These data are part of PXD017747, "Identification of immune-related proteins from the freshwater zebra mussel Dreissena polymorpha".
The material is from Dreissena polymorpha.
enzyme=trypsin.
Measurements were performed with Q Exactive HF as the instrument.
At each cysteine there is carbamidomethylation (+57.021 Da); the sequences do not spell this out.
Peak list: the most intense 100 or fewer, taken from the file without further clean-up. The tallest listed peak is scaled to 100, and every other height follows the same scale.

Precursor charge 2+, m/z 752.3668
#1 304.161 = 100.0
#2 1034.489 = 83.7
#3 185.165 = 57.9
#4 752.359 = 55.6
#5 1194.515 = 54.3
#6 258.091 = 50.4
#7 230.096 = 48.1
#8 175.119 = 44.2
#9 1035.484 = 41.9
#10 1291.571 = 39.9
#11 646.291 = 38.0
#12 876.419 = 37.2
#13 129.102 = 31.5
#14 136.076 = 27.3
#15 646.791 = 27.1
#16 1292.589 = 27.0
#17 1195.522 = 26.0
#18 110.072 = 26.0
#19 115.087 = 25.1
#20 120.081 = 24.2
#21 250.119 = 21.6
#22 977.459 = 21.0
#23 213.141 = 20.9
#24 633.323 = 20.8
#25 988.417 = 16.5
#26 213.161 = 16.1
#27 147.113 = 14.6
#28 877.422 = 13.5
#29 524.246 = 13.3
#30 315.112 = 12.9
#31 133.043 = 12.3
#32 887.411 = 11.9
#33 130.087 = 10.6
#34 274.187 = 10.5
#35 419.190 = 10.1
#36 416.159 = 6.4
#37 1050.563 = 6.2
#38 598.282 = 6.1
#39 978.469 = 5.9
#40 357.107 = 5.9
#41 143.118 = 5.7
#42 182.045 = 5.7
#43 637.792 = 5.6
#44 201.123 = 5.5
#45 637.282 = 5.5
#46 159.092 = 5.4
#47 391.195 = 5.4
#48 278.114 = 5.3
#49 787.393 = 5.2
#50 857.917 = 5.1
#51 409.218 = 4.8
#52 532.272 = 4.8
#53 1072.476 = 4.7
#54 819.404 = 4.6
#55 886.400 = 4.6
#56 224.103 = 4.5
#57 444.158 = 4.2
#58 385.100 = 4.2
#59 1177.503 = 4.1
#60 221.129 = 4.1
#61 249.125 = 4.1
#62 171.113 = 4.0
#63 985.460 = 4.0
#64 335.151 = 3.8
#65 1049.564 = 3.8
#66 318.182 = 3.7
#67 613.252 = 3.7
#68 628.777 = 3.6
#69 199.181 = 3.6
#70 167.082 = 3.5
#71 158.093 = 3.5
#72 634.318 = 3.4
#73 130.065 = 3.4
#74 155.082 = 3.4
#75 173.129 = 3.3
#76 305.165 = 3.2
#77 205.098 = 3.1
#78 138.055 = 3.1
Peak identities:
ion	m/z
y1 +R	175.119
y2 +E	304.161
y3 +D	419.190
y4 +L	532.272
y5 +T	633.323
y6 +W	819.404
y7 +G	876.419
y8 +T	977.459
y9 +G	1034.489
y10 +C	1194.515
y11 +P	1291.571
y11^2+	646.291
b2 +IV	213.161
y1-NH3	158.093
y10-NH3	1177.503
y11-H2O^2+	637.282
a2	185.165
int. PC-CO	230.096
int. PC	258.091
int. PCG	315.112
int. PCGT	416.159
immonium C(cam)	133.043
immonium W	159.092
y2 isotope	305.165
y11^2+ isotope	646.791
y7 isotope	877.422
y8 isotope	978.469
y9 isotope	1035.484
y10 isotope	1195.522
Candidate: IVPCGTGWTLDER 99%
PTMs: only the fixed ones; Theoretical neutral mass: 1502.7188 Da; Intensity explained: 62%; Cleavages seen: 11 of 12; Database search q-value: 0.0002; Source protein: EGF-like domain-containing protein (DPMN_004896, A0A9D4MSG1); Precursor neutral mass: 1502.719 Da; Residues whose order the peaks leave open: I1-V2